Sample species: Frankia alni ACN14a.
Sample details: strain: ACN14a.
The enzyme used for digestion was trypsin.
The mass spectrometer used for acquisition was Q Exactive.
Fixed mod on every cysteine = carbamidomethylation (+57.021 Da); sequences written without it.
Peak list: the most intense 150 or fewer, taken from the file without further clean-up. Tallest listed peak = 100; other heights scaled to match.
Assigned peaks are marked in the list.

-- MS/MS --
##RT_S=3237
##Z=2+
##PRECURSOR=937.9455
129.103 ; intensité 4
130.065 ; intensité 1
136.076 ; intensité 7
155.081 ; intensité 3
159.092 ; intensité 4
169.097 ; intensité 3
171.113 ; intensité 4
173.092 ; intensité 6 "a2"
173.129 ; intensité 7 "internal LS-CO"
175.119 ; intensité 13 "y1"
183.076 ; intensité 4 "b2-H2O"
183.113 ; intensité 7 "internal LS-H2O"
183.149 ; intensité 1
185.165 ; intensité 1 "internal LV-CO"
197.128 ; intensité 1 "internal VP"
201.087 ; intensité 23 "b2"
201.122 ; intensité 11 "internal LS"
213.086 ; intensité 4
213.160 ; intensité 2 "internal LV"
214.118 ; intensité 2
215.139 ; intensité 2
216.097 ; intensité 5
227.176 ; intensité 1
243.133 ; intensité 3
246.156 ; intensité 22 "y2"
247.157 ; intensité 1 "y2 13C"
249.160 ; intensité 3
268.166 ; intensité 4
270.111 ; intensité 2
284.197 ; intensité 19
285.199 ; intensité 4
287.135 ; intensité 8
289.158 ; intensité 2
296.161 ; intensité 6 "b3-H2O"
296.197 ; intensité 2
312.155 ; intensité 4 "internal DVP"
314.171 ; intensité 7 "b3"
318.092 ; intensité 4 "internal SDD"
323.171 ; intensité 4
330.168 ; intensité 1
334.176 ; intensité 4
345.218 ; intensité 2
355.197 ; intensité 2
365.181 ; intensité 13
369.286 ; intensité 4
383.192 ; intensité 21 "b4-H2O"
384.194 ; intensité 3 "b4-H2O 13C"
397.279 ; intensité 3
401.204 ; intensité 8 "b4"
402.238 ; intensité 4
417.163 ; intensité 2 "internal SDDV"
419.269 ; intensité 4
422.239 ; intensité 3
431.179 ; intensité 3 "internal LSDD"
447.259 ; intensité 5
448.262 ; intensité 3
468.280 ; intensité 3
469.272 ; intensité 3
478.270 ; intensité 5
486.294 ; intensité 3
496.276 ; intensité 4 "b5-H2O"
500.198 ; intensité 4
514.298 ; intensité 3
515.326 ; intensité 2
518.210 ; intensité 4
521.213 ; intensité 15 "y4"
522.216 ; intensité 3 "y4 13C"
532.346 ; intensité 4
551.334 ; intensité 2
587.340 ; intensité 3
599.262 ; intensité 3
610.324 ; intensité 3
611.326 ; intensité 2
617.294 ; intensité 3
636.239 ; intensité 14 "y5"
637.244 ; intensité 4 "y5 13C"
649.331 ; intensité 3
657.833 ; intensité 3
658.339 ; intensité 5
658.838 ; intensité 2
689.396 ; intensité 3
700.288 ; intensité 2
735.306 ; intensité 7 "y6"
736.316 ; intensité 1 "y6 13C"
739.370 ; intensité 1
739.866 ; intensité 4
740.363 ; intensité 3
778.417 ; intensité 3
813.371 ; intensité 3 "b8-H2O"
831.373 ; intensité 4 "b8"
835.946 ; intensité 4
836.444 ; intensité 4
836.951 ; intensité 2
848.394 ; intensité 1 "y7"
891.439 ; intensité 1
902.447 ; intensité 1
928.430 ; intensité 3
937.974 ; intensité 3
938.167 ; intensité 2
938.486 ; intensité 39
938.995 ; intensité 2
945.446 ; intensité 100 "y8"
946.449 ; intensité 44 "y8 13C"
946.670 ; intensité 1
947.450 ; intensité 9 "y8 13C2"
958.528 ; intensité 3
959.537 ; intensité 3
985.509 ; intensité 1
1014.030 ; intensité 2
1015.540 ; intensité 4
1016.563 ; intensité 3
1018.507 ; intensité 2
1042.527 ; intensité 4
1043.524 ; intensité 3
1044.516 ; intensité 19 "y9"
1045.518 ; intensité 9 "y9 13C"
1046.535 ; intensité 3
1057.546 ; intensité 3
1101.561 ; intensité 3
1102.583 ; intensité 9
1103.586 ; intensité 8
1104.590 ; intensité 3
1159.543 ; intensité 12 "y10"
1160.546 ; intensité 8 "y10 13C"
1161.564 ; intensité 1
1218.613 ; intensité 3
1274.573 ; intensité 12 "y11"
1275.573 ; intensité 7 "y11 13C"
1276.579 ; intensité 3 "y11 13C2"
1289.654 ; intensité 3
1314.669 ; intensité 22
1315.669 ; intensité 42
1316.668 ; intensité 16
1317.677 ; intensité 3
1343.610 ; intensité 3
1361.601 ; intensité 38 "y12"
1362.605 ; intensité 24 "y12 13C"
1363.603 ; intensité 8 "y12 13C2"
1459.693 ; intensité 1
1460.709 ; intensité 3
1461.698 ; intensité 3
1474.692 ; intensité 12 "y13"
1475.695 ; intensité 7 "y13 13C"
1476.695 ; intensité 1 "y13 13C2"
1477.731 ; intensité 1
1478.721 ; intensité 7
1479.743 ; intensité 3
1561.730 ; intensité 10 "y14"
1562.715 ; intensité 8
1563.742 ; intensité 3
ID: EALSLSDDVPLVDCDAR, probability 99%
Elemental formula: C77H127N21O31S; Calculated mass: 1873.8728 Da; Bond coverage: 14 of 16; Taxon: Frankia alni; Observed mass: 1873.876 Da; Residues whose order the peaks leave open: E1-A2, C14-D15
Likely also present: LGLLYPDSGPTAASLAATR/2 at m/z 937.50, with 171.113: b2; 284.197: b3; 397.279: b4; 689.396: y7; 958.528: y10; 1102.583: y12; 1314.669: y14; 1477.731: y15